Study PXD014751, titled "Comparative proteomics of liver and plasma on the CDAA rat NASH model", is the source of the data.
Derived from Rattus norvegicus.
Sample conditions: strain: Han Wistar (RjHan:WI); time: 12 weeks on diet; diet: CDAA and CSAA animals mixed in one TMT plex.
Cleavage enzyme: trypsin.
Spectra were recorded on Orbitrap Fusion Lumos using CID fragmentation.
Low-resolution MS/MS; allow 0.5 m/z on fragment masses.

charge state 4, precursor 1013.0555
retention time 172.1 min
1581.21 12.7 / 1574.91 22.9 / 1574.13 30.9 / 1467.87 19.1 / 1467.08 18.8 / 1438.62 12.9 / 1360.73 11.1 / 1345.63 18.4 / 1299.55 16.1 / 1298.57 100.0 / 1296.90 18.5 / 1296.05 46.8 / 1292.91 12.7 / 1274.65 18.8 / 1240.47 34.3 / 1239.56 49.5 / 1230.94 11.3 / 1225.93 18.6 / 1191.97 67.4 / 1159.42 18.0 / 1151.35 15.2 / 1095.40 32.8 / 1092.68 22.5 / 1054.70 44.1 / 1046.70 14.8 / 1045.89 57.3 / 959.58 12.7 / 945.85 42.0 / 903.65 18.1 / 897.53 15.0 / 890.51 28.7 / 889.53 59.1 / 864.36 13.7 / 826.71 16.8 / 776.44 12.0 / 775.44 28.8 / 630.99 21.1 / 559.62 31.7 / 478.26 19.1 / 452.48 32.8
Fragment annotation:
| m/z | ion |
|---|---|
| 452.48 | y4 2+ |
| 478.26 | b2 |
| 559.62 | y6 2+ |
| 775.44 | b5 |
| 776.44 | b5 iso1 |
| 826.71 | y16 3+ |
| 864.36 | y17 3+ |
| 889.53 | b6 |
| 890.51 | b6 iso1 |
| 897.53 | y18 3+ |
| 903.65 | y4 |
| 945.85 | y11 2+ |
| 959.58 | y20 3+ |
| 1045.89 | y13 2+ |
| 1054.70 | y23 3+ |
| 1092.68 | y24 3+ |
| 1095.40 | y14 2+ |
| 1159.42 | y15 2+ |
| 1239.56 | y16 2+ |
| 1296.05 | y17 2+ |
| 1345.63 | y18 2+ |
| 1360.73 | b11 |
| 1438.62 | y20 2+ |
| 1467.08 | b23 2+ |
| 1574.13 | b25 2+ |
| 1581.21 | y23 2+ |
Call: [+229.1629]-TFPTVNPSTGEVIC[+57.0215]QVAEGNK[+229.1629]EDVDK[+229.1629]AVK[+229.1629] [0.99]
Formula: C166[13C]16H298N40[15N]4O56S; Calculated mass: 4048.1962 Da; Error: -0.8 ppm; Share of listed intensity explained: 64%; Bonds covered: 13 of 28; Source protein: Aldehyde dehydrogenase, mitochondrial (Aldh2, P11884); Location: 55-83; Neutral mass: 4048.193 Da